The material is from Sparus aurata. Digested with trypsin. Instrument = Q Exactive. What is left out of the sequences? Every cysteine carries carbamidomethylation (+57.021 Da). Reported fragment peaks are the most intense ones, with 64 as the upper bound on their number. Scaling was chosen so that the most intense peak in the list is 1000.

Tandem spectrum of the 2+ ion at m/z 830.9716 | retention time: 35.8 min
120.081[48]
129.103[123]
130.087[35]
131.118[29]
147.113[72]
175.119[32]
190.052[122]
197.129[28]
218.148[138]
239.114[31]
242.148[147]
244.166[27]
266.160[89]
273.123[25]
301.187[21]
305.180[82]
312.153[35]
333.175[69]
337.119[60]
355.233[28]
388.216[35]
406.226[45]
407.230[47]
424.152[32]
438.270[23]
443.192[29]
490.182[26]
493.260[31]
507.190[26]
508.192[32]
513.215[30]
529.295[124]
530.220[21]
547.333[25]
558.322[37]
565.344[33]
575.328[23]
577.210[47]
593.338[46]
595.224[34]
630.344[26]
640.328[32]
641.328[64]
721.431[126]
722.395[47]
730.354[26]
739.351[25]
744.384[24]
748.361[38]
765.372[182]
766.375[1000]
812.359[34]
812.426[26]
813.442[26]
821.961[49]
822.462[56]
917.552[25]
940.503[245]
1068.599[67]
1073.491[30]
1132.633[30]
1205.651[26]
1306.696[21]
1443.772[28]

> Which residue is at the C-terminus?
Lysine, written K.

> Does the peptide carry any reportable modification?
No, none to report.

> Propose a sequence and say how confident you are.
LQLTHKPVNTPVDAK (confidence 0.99)

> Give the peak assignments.
y1-H2O at 129.103, y1-NH3 at 130.087, y1 at 147.113, y2 at 218.148, b2 at 242.148, int. PVD at 312.153, y3 at 333.175, b3 at 355.233, b4-H2O at 438.270, y5 at 529.295, a5 at 565.344, b5-H2O at 575.328, b5 at 593.338, y6 at 630.344, b6 at 721.431, b13^2 at 722.395, y7 at 744.384, p-H2O^2 at 821.961, p-NH3^2 at 822.462, b8 at 917.552, y9 at 940.503, y10 at 1068.599, b10 at 1132.633, y11 at 1205.651, y12 at 1306.696, b13 at 1443.772